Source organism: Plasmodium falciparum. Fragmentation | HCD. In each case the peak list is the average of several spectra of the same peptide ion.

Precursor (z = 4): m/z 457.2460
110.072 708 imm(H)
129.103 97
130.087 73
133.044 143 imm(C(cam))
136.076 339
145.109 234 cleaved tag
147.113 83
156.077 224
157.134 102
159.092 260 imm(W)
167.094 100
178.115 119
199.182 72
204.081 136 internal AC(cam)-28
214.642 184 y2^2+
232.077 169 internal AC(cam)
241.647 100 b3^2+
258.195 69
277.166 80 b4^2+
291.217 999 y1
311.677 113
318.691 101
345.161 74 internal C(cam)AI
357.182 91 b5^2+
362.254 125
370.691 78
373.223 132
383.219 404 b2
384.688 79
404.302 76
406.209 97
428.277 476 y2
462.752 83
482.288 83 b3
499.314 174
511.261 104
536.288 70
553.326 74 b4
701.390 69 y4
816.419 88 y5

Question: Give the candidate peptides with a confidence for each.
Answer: (itraq4)-THVAC(cam)AIIDSWHK(itraq4), probability 0.99